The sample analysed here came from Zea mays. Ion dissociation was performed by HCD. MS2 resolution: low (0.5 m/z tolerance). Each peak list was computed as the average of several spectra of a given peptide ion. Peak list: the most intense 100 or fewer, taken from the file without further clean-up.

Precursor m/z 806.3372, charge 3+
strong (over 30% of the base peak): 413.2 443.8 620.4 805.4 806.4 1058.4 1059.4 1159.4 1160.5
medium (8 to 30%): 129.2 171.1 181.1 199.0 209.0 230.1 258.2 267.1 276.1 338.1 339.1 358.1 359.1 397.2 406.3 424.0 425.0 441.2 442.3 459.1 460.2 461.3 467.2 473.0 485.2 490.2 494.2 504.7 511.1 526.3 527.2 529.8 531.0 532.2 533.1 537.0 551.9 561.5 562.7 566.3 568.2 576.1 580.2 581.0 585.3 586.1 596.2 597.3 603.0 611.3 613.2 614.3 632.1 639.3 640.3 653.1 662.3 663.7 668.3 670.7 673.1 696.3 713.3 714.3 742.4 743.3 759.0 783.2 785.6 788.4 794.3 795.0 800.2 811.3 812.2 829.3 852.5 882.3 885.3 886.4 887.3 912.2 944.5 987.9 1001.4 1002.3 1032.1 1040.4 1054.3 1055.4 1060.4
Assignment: QPESSGQDAGDN[Deamidated]ATGDGSESLHEK 0.80 or QPESSGQ[Deamidated]DAGDNATGDGSESLHEK 0.10 or Q[Deamidated]PESSGQDAGDNATGDGSESLHEK 0.10
The peaks do not settle the modification site.
Peak annotations under the best match: 209.0 (b2-NH3) | 276.1 (y2) | 338.1 (b3-NH3) | 413.2 (y3) | 443.8 (y8 2+) | 511.1 (b5-H2O) | 526.3 (y4) | 568.2 (b6-H2O) | 596.2 (y5-NH3) | 613.2 (y5) | 614.3 (y5 13C) | 696.3 (b7-H2O) | 714.3 (b7) | 742.4 (y6) | 743.3 (y6 13C) | 795.0 (y16 2+ or b17 2+) | 811.3 (b8-H2O) | 829.3 (y7 or b8) | 852.5 (y17 2+) | 882.3 (b9-H2O) | 886.4 (y8) | 887.3 (y8 13C) | 1001.4 (y9) | 1002.3 (y9 13C) | 1032.1 (y21 2+) | 1040.4 (y10-H2O) | 1054.3 (b11-H2O) | 1058.4 (y10) | 1059.4 (y10 13C) | 1159.4 (y11) | 1160.5 (y11 13C)